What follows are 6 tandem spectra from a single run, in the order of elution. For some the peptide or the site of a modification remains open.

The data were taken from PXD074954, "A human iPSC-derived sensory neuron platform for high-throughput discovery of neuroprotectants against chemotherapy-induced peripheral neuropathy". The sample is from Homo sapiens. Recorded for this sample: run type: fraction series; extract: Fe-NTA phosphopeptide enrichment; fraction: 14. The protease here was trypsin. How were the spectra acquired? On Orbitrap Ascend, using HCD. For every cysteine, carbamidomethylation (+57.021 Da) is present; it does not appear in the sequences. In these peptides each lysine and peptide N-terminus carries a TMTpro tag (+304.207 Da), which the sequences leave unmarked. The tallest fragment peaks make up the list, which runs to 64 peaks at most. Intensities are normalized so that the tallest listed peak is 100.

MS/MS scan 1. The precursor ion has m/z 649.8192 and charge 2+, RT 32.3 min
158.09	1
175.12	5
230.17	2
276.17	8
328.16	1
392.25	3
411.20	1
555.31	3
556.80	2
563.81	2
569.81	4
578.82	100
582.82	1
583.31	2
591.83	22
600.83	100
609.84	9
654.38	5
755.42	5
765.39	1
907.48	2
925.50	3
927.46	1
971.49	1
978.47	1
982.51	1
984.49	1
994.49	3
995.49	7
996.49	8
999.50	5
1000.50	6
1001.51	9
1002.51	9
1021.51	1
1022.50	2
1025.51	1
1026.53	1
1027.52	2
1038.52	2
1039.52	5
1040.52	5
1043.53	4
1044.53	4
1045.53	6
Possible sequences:
  SYVTTS(ph)TR (75%)
  SYVTT(ph)STR (20%)
Assigned peaks (top candidate): 600.83 is p-H3PO4++; 276.17 is y2; 175.12 is y1; 654.38 is b3; 755.42 is b4; 555.31 is b2; 925.50 is b6-H3PO4; 392.25 is b1; 158.09 is y1-NH3

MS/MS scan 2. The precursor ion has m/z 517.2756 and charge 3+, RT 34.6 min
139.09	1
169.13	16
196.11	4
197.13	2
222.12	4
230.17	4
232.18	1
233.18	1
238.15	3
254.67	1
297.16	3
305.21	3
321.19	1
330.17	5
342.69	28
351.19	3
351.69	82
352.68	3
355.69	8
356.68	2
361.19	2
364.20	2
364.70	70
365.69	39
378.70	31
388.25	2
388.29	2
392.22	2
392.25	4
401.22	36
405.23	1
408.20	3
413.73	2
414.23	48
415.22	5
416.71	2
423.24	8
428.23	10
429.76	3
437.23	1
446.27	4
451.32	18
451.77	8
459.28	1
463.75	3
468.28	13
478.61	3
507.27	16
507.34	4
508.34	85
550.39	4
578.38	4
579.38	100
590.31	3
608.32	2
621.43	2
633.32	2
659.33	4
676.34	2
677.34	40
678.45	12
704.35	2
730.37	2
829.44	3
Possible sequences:
  SDTS(ph)PVAGK (98%)
Matched intensity: 36%
Assigned peaks: 579.38 is y3; 508.34 is y2; 677.34 is b4-H3PO4; 451.32 is y1; 507.27 is b2; 678.45 is y4; 392.25 is b1; 305.21 is tag ion; 590.31 is b3-H2O; 608.32 is b3; 388.25 is y5++; 254.67 is y2++

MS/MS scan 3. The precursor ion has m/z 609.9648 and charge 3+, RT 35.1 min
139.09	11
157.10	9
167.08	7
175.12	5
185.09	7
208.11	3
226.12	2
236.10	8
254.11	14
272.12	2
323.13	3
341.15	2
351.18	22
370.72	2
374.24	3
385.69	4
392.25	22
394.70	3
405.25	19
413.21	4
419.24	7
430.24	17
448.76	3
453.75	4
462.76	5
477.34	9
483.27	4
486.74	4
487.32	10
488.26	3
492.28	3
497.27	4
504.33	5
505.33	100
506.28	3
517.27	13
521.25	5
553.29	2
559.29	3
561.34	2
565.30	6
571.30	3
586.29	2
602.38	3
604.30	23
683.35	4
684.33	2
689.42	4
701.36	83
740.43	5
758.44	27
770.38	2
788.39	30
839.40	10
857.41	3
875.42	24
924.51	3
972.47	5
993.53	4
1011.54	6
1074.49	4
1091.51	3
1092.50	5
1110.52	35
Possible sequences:
  SLPSS(ph)PSSPSSPASR (99%)
Matched intensity: 72%
Assigned peaks: 505.33 is b2; 701.36 is y7; 788.39 is y8; 758.44 is b5-H3PO4; 875.42 is y9; 604.30 is y6; 392.25 is b1; 351.18 is y7++; 430.24 is y4; 254.11 is int. PSS-H2O; 517.27 is y5; 487.32 is b2-H2O; 477.34 is a2; 157.10 is int. PS-CO; 185.09 is int. PS; 167.08 is int. PS-H2O; 972.47 is y10; 175.12 is y1; 521.25 is y11-H3PO4++; 683.35 is y7-H2O; 413.21 is y4-NH3; 689.42 is b4; 385.69 is y8-H2O++; 486.74 is y10++; 394.70 is y8++; 602.38 is b3; 857.41 is y9-H2O; 272.12 is int. PSS; 770.38 is y8-H2O; 684.33 is y7-NH3; 586.29 is y6-H2O

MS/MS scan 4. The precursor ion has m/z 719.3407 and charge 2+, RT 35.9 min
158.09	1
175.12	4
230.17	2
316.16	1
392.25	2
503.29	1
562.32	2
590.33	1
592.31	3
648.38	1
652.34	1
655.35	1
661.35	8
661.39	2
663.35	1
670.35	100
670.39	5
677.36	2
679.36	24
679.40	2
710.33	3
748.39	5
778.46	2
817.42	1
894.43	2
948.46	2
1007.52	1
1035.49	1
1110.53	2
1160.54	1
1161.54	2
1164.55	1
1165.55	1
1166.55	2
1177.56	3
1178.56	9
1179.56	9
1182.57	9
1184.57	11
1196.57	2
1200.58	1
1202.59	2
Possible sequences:
  SMS(ph)ASSGLSAR (99%)
Matched intensity: 55%
Assigned peaks: 670.35 is p-H3PO4++; 748.39 is y8; 175.12 is y1; 592.31 is b3-H3PO4; 710.33 is p-H2O++; 392.25 is b1; 948.46 is y10-H3PO4; 894.43 is b7-H3PO4; 677.36 is y7; 158.09 is y1-NH3; 817.42 is y9-H3PO4; 590.33 is y6; 1007.52 is b8-H3PO4; 503.29 is y5; 663.35 is b4-H3PO4; 316.16 is y3-NH3

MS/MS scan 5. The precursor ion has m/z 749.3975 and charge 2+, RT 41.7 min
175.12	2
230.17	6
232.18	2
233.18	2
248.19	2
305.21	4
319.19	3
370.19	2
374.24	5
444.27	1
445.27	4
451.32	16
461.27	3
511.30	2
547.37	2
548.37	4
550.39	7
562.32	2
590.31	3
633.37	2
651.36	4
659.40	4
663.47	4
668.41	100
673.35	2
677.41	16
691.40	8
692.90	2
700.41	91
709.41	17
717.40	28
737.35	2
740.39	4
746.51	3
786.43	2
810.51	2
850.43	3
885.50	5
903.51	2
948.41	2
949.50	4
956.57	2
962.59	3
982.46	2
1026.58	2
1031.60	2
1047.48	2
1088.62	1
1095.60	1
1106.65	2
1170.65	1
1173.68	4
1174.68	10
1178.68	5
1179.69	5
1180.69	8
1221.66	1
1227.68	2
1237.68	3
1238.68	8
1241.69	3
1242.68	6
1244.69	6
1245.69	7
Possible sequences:
  S(ph)SEM(ox)LVK (98%)
Matched intensity: 39%
Assigned peaks: 700.41 is p-H3PO4++; 717.40 is p-CH4SO++; 451.32 is y1; 550.39 is y2; 949.50 is b6-H3PO4; 740.39 is p-H2O++; 305.21 is tag ion; 663.47 is y3; 850.43 is b5-H3PO4; 746.51 is y4-CH4SO; 590.31 is b3-H3PO4; 962.59 is y6-CH4SO; 461.27 is b2-H3PO4; 1047.48 is b6; 810.51 is y4; 1026.58 is y6; 737.35 is b4-H3PO4; 948.41 is b5

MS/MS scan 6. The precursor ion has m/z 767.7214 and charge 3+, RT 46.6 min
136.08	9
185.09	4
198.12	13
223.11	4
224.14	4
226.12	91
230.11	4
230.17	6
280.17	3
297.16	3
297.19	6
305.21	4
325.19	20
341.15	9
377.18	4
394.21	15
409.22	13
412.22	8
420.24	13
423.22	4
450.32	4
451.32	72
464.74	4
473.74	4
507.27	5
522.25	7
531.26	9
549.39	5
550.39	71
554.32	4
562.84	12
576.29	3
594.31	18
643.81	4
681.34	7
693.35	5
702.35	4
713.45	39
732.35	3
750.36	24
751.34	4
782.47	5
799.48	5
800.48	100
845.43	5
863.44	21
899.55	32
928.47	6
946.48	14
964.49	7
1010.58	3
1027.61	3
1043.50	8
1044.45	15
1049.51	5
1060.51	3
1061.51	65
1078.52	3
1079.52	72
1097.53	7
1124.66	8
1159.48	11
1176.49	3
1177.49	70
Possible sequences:
  DSSSS(ph)LTDPQVSYVK (95%)
Matched intensity: 76%
Assigned peaks: 800.48 is y4; 226.12 is int. PQ; 1079.52 is b8-H3PO4; 451.32 is y1; 550.39 is y2; 1177.49 is b8; 713.45 is y3; 899.55 is y5; 750.36 is b5-H3PO4; 863.44 is b6-H3PO4; 325.19 is int. PQV; 594.31 is b3; 1044.45 is b7-H2O; 420.24 is b1; 198.12 is int. PQ-CO; 562.84 is y7++; 1159.48 is b8-H2O; 136.08 is Y immonium; 341.15 is int. DPQ; 1124.66 is y7; 412.22 is int. PQVS; 964.49 is b7-H3PO4; 681.34 is b4; 507.27 is b2; 845.43 is y12-H2O++; 782.47 is y4-H2O; 305.21 is tag ion; 554.32 is y7-NH3++; 1010.58 is y6-NH3; 576.29 is b3-H2O; 1027.61 is y6